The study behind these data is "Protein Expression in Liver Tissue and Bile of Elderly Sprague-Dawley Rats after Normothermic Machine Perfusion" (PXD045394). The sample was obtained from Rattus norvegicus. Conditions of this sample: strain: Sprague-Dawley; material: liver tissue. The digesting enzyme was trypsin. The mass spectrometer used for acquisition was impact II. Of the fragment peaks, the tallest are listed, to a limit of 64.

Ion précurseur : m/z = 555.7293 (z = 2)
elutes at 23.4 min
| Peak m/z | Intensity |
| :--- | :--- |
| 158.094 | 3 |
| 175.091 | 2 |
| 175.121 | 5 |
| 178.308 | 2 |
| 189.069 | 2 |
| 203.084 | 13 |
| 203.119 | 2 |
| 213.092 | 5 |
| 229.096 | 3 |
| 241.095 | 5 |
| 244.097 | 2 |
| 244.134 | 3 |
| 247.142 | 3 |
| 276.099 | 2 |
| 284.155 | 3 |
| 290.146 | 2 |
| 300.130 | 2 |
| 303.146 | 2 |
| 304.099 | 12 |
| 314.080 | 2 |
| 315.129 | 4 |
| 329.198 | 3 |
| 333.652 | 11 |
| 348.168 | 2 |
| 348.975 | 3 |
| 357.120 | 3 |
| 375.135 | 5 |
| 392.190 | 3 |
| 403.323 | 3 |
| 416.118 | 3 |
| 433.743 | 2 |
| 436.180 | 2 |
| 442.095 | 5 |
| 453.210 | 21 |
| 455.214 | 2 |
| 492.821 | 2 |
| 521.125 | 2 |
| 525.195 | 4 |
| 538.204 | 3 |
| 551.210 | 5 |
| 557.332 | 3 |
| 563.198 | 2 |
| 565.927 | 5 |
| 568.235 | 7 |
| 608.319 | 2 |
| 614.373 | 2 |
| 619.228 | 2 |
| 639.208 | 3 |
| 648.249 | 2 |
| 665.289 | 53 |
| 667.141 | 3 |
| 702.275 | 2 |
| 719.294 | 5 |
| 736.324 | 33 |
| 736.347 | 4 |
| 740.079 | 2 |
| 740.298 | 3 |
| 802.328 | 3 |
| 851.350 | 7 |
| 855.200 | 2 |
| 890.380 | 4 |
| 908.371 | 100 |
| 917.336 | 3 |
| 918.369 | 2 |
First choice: AMGDAPDYDR 0.99
Modified residues: none | Theoretical neutral mass: 1109.4448 Da | Explained intensity: 64% | Measured neutral mass: 1109.444 Da | Cleavage: one end was not made by the enzyme | Residues the ladder does not order: A1-M2
Assignments: y1+ at 175.121, y2+ at 290.146, y3+ at 453.210, y4+ at 568.235, y5+ at 665.289, y6+ at 736.324, y7+ at 851.350, y8+ at 908.371, b2+ at 203.084, b4+ at 375.135, y1-NH3+ at 158.094, y3-NH3+ at 436.180, y4-NH3+ at 551.210, y6-NH3+ at 719.294, b4-H2O+ at 357.120, a2+ at 175.091, internal MG at 189.069